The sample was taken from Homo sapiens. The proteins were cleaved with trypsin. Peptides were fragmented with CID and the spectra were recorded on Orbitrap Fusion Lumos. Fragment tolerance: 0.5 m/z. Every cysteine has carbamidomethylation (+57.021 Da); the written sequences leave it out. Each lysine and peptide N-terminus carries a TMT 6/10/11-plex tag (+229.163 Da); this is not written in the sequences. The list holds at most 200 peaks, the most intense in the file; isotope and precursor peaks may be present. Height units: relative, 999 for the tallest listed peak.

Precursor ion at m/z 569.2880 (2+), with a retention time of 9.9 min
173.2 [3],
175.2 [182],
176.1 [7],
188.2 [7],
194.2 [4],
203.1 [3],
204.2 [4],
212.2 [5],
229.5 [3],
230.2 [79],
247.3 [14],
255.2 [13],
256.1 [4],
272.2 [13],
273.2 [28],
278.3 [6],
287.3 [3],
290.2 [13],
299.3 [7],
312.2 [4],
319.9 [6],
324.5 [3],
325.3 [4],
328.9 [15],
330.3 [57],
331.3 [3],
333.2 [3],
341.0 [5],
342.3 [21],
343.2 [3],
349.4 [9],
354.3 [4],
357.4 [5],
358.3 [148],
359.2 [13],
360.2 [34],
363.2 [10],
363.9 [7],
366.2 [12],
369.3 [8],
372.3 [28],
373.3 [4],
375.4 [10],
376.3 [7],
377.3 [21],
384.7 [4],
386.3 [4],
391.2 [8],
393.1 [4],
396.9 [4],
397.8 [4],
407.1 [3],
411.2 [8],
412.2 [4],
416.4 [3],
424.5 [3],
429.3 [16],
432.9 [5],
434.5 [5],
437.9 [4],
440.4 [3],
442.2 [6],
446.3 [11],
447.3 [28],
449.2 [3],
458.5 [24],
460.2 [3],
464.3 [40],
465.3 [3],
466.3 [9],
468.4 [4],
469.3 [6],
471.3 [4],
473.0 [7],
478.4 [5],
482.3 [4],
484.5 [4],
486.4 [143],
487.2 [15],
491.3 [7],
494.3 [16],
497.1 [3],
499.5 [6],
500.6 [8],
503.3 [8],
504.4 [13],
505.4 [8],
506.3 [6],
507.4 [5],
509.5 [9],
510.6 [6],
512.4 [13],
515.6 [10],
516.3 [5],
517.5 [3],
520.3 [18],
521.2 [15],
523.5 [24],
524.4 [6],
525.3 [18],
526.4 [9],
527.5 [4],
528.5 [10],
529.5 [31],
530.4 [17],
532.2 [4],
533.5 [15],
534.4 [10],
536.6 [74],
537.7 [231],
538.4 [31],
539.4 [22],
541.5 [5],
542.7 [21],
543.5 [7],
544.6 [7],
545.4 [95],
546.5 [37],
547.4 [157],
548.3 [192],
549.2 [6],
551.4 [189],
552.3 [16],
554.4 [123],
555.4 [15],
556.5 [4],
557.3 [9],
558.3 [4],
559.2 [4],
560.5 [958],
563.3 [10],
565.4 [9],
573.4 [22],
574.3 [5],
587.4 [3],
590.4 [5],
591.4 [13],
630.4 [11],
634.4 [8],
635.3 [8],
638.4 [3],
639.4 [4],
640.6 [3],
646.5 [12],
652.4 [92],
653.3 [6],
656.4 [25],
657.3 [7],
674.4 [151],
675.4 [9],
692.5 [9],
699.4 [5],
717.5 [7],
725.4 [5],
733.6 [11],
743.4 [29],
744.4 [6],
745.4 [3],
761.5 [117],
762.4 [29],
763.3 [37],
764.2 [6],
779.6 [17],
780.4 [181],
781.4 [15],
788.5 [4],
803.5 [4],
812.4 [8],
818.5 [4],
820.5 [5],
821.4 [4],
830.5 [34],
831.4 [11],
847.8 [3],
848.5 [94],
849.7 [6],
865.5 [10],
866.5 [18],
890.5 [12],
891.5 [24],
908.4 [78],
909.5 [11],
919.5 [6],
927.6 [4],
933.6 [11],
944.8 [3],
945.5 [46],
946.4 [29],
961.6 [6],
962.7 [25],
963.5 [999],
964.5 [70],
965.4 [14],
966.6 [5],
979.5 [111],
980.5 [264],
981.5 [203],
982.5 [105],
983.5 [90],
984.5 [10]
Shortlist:
- QQSTSSDR, probability 99%
Molecular formula: C41[13C]4H77N14[15N]O19; Monoisotopic mass: 1136.5625 Da; Error: -0.9 ppm
Ion assignments:
175.2  y1
273.2  y2-NH3
330.3  a1
358.3  b1
359.2  b1 isotope
360.2  y3-NH3
377.3  y3
447.3  y4-NH3
458.5  a2
464.3  y4
465.3  y4 isotope
486.4  b2
545.4  a3
547.4  y5-H2O
548.3  y5-NH3
549.2  y5-NH3 isotope
560.5  precursor-H2O²⁺
573.4  b3
574.3  b3 isotope
652.4  y6
653.3  y6 isotope
656.4  b4-H2O
657.3  b4-H2O isotope
674.4  b4
675.4  b4 isotope
743.4  b5-H2O
744.4  b5-H2O isotope
761.5  b5
763.3  y7-NH3
764.2  y7-NH3 isotope
780.4  y7
781.4  y7 isotope
830.5  b6-H2O
831.4  b6-H2O isotope
848.5  b6
849.7  b6 isotope
945.5  b7-H2O
963.5  b7
964.5  b7 isotope